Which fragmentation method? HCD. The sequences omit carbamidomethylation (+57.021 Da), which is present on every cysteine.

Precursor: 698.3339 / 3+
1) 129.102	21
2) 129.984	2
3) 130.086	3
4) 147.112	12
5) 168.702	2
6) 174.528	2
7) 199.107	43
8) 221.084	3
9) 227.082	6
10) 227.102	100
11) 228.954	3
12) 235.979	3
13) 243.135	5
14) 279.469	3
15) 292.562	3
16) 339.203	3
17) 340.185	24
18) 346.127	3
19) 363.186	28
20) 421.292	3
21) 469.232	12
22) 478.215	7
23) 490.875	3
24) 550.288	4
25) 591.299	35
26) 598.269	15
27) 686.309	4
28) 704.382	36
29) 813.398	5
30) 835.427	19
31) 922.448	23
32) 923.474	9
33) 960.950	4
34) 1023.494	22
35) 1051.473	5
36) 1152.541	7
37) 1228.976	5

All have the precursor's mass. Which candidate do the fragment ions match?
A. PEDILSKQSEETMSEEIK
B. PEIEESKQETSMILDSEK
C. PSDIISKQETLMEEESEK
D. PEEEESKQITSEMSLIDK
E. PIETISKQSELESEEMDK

Answer: B (PEIEESKQETSMILDSEK).

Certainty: firm, 99%
Peak labels: 129.10 (y1-H2O) | 130.09 (y1-NH3) | 147.11 (y1) | 199.11 (a2) | 227.10 (b2) | 243.14 (int. EI) | 340.19 (b3) | 363.19 (y3) | 469.23 (b4) | 478.22 (y4) | 591.30 (y5) | 598.27 (b5) | 686.31 (b12-H2O++) | 704.38 (y6) | 813.40 (b7) | 835.43 (y7) | 922.45 (y8) | 1023.49 (y9) | 1152.54 (y10)